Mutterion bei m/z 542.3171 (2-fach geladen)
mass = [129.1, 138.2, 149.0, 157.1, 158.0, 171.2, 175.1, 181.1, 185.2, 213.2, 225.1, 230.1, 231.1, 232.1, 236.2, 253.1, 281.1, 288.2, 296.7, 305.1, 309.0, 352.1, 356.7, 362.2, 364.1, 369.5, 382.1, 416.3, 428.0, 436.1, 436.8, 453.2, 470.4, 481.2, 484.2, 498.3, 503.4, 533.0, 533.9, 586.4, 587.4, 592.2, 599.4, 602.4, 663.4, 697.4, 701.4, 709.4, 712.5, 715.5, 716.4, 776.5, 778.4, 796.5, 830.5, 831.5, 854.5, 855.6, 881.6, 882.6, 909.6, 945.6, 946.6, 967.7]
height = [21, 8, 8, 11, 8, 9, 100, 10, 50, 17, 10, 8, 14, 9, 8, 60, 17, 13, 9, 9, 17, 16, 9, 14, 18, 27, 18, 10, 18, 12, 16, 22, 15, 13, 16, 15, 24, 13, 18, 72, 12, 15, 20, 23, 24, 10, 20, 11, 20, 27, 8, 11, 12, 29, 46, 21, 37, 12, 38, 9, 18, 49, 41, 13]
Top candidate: VIREPGGSIR
Confidence: near certain, 99%
Modifications: none | Elemental formula: C46H82N16O14 | Calculated mass: 1082.6196 Da | Error: +0.0 ppm | Bond coverage: 6 of 9 | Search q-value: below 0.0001 | Source protein: Ectoine hydroxylase (MSMEI_3808, I7GAT4) | Position in protein: 93-102 | Precursor neutral mass: 1082.620 Da | Order not fixed by the main ion series: V1-I2, P5-G7
Fragment assignments: y1 (175.1) | a2 (185.2) | b2 (213.2) | y5-H2O++ (236.2) | y2 (288.2) | b3 (369.5) | a4 (470.4) | b4 (498.3) | y6 (586.4) | y6 isotope (587.4) | y7-H2O (697.4) | b7 (709.4) | y7 (715.5) | y7 isotope (716.4) | b8-H2O (778.4) | b8 (796.5) | y8-NH3 (854.5) | y8-NH3 isotope (855.6) | b9 (909.6)

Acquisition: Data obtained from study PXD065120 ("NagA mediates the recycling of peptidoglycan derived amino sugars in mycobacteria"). The sample derives from Mycolicibacterium smegmatis. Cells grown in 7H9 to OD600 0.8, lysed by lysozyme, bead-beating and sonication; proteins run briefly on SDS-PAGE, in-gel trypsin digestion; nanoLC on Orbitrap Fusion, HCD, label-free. Recorded for this sample: material: whole cells; medium: Middlebrook 7H9; time: mid-exponential phase (OD600 0.8); genotype: wild type. Protein cleavage by trypsin. The experiment used Orbitrap Fusion as its mass spectrometer. Fragments were measured at unit resolution, so match them within 0.5 m/z.